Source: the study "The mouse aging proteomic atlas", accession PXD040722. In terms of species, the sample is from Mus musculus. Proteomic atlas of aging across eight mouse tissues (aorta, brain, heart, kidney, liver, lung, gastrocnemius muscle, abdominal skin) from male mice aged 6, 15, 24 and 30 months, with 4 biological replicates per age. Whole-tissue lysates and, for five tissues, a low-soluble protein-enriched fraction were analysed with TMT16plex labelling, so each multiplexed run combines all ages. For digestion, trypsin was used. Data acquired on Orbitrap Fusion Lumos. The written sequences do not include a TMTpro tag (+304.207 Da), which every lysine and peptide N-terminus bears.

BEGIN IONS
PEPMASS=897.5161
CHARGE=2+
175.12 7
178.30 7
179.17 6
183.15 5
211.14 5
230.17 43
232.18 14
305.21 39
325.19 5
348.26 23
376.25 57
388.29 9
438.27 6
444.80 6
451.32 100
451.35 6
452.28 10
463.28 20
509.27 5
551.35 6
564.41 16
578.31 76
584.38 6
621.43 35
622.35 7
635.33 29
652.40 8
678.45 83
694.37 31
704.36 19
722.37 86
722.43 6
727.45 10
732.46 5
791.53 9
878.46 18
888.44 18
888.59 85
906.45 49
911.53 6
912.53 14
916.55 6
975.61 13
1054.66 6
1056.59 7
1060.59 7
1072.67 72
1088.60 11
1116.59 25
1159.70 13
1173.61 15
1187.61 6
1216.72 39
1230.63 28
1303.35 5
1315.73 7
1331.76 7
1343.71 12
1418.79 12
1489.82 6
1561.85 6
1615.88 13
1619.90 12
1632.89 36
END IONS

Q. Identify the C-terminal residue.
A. Lysine, symbol K.

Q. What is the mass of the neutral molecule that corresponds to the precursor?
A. Multiplying (m/z − 1.00728) by 2 gives a neutral mass of 1793.018 Da.

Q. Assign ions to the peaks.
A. 451.32 (y1 +K), 564.41 (y2 +I), 621.43 (y3 +G), 678.45 (y4 +G), 791.53 (y5 +L), 888.59 (y6 +P), 444.80 (y6++), 975.61 (y7 +S), 1072.67 (y8 +P), 1159.70 (y9 +S), 1216.72 (y10 +G), 1331.76 (y11 +D), 1418.79 (y12 +S), 376.25 (b1 +A), 463.28 (b2 +S), 578.31 (b3 +D), 635.33 (b4 +G), 722.37 (b5 +S), 906.45 (b7 +PS), 1116.59 (b9 +PL), 1173.61 (b10 +G), 1230.63 (b11 +G), 1343.71 (b12 +I), 1054.66 (y8-H2O), 704.36 (b5-H2O), 888.44 (b7-H2O), 348.26 (a1), 694.37 (a5), 878.46 (a7), 1088.60 (a9), 183.15 (PL-CO internal), 211.14 (PL internal), 325.19 (PLGG internal), 438.27 (PLGGI internal), 509.27 (PSPLGG internal), 305.21 (cleaved tag)

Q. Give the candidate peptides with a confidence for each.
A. ASDGSPSPLGGIK (prob. 99%)

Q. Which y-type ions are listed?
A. y1, y2, y3, y4, y5, y6, y7, y8, y9, y10, y11 and y12.

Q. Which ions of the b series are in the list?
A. b1, b2, b3, b4, b5, b7, b9, b10, b11 and b12.

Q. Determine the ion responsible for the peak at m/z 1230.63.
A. m/z 1230.63 is labelled b11, which refers to the first 11 residues (ASDGSPSPLGG), charge 1+.